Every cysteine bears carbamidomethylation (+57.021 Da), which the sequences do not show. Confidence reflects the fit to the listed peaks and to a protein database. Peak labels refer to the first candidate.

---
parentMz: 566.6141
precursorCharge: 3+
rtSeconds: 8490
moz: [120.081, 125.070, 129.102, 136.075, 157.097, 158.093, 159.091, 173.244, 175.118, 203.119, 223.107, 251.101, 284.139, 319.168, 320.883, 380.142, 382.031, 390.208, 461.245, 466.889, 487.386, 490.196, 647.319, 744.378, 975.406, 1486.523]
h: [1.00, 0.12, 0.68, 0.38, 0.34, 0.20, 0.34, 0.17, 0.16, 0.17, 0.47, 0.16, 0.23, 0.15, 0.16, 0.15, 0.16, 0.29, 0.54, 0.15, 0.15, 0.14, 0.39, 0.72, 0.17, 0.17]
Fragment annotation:
- immonium F, 120.081
- a2, 129.102
- immonium Y, 136.075
- b2, 157.097
- y1-NH3, 158.093
- immonium W, 159.091
- y1, 175.118
- internal SY-CO, 223.107
- internal SY, 251.101
- internal PW, 284.139
- y3, 319.168
- internal SYE, 380.142
- y4, 390.208
- y5, 461.245
- y6, 647.319
- y7, 744.378
Rank 1: GVSYEVATFPWAASGR
Confidence: probable
Mass error: -0.3 ppm | Intensity explained: 80% | Bond coverage: 7 of 15 | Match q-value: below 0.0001 | Protein: Dihydrolipoyl dehydrogenase (lpdA, B4F0Y6) | Protein positions: 371-386 | Protein's organism: Proteus mirabilis | Residues whose order the peaks leave open: G1-V2, S3-F9, S14-G15

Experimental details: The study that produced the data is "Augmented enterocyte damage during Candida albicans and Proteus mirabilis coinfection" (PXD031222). The study's record names Candida albicans and Proteus mirabilis HI4320. Experimental condition: strain: HI4320; medium: KBM cell culture medium; treatment: none (unconditioned medium); time: 5 h. The proteins were cleaved with trypsin. Instrument of acquisition: Q Exactive HF.